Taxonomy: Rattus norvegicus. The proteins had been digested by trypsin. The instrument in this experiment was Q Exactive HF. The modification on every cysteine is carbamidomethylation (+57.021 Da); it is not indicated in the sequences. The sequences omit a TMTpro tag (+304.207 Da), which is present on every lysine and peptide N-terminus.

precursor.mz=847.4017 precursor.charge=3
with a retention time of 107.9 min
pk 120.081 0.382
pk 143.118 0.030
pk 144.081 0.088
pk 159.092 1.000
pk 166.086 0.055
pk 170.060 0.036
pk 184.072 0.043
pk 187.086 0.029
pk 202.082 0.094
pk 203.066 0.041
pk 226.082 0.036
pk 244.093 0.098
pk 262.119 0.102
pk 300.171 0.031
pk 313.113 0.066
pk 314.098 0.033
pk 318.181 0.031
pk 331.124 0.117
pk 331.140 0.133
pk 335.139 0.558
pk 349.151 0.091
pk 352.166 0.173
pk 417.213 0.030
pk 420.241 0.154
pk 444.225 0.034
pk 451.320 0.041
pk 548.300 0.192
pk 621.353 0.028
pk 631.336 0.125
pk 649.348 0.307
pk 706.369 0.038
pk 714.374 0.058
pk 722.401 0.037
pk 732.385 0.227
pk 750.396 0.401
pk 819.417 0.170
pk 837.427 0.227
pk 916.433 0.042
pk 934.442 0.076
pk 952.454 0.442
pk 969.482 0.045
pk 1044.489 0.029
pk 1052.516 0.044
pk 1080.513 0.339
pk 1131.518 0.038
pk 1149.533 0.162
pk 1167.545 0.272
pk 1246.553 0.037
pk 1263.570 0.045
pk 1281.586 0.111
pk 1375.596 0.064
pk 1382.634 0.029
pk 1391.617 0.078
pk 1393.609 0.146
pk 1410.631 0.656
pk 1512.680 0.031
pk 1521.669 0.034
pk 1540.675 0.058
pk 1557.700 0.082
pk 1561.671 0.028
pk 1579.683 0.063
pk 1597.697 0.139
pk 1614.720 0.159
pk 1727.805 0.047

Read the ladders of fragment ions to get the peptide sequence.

The 3+ precursor ion, m/z 847.4017, has neutral mass 2539.183 Da.

The b-ion series, read from the N-terminus, with a start of 1.007 (one proton):
b1 420.241: +419.234 = D with the terminal +304.21
b2 548.300: +128.059 = Q
b3 649.348: +101.048 = T
b4 750.396: +101.048 = T
b5 837.427: +87.031 = S
b6 952.454: +115.027 = D
b7 1080.513: +128.059 = Q
b8 1167.545: +87.032 = S
b9 1281.586: +114.041 = N
b10 1410.631: +129.045 = E
b11 1557.700: +147.069 = F
b12 1614.720: +57.020 = G
b13 1727.805: +113.085 = L/I
Taking water and the last b ion from MH+ leaves 794.37 = a gap, left open

That gives DQTTSDQSNEFGL[gap 794.37]; these steps do not settle the rest. I and L are not distinguished.

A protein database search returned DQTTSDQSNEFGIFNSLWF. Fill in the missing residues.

FNSLWF accounts for the 794.37 gap (calc. 794.375).
Whole peptide: calculated 2539.183 Da, measured 2539.183.

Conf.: 0.99
Assignments: 120.081 -> imm(F), 159.092 -> imm(W), 166.086 -> y1, 184.072 -> internal SN-H2O, 202.082 -> internal SN, 203.066 -> internal SD, 244.093 -> internal DQ, 262.119 -> internal FN, 300.171 -> internal LW, 313.113 -> internal SDQ-H2O, 318.181 -> internal FGI, 331.124 -> internal SDQ, 331.140 -> internal FNS-H2O, 349.151 -> internal FNS, 352.166 -> y2, 420.241 -> b1, 548.300 -> b2, 621.353 -> a3, 631.336 -> b3-H2O, 649.348 -> b3, 722.401 -> a4, 732.385 -> b4-H2O, 750.396 -> b4, 819.417 -> b5-H2O, 837.427 -> b5, 934.442 -> b6-H2O, 952.454 -> b6, 1052.516 -> a7, 1080.513 -> b7, 1149.533 -> b8-H2O, 1167.545 -> b8, 1263.570 -> b9-H2O, 1281.586 -> b9, 1382.634 -> a10, 1393.609 -> b10-NH3, 1410.631 -> b10, 1540.675 -> b11-NH3, 1557.700 -> b11, 1597.697 -> b12-NH3, 1614.720 -> b12, 1727.805 -> b13